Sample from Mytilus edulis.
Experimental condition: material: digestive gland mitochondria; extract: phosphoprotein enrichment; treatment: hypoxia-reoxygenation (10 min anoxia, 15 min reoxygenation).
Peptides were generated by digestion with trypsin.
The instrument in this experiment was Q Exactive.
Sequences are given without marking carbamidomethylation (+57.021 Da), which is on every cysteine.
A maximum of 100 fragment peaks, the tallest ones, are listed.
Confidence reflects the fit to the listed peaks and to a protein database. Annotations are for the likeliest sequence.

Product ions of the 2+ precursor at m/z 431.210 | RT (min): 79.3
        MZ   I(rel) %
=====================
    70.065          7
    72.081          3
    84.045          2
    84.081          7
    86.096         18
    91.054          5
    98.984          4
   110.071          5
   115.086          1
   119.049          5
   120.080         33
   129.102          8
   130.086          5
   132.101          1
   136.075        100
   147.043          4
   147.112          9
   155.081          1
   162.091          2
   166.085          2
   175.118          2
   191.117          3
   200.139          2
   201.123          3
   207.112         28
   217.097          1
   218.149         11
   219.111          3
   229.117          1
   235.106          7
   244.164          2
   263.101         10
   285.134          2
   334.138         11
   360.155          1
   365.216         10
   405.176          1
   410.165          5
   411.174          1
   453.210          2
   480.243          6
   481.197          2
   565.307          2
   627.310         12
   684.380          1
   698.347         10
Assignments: 84.081 = imm(K-NH3), 120.080 = imm(F), 129.102 = y1-H2O, 130.086 = y1-NH3, 136.075 = imm(Y), 147.112 = y1, 191.117 = int AF-CO, 200.139 = y2-H2O, 201.123 = y2-NH3, 207.112 = a2, 217.097 = b2-H2O, 218.149 = y2, 219.111 = int AF, 235.106 = b2, 263.101 = int FD, 334.138 = int AFD, 365.216 = y3, 480.243 = y4, 627.310 = y5, 698.347 = y6
Possible sequences:
1. YAFDFAK (0.99)
Molecular formula: C43H56N8O11 | Bonds covered: 6 of 6 | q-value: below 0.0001 | Source protein: Isocitrate dehydrogenase [NAD] subunit, mitochondrial (MEDL_25623, A0A8S3RXX1) | Position in protein: 195-201 | Organism: Mytilus edulis | Neutral mass: 860.405 Da | Order not shown by the fragments: none